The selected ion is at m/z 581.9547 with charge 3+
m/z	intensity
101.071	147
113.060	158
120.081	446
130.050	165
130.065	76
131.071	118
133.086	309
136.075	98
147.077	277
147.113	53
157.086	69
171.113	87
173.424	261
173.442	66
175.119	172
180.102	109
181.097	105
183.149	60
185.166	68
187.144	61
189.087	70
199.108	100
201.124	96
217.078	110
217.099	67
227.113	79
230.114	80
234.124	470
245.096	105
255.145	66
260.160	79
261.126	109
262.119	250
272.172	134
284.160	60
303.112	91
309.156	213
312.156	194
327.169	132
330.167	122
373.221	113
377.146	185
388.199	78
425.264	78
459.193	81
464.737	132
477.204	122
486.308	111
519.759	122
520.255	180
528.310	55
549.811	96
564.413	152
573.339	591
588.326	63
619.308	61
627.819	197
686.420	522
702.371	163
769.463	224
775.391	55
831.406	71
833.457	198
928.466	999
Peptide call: NFDLPTQPENYLHR (0.99)
Calculated mass: 1742.8376 Da
Precursor mass error: +2.7 ppm
Matched intensity: 42%
Backbone bonds with an ion: 9 of 13
Observed mass: 1742.842 Da
Order taken from the database: N1-F2, P5-Q7, L12-H13
Labelled peaks:
175.119 → y1
425.264 → y3
588.326 → y4
702.371 → y5
831.406 → y6
928.466 → y7
464.737 → y7++
627.819 → y10++
262.119 → b2
377.146 → b3
519.759 → y8-H2O++
520.255 → y8-NH3++
619.308 → y10-NH3++
245.096 → b2-NH3
234.124 → a2
309.156 → int(PTQ-H2O)
327.169 → int(PTQ)
101.071 → immonium Q
120.081 → immonium F
136.075 → immonium Y

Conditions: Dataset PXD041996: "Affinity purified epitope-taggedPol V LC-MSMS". The specimen is from Arabidopsis thaliana. Sample conditions: strain: T87 cell line; material: cultured cells; genotype: stably expressing 3xFLAG-10xHis-NRPE1 and GFP; extract: anti-FLAG affinity purified Pol V complex; medium: JPL3 medium. The digesting enzyme was trypsin. MS instrument: Q Exactive | fragmentation: HCD.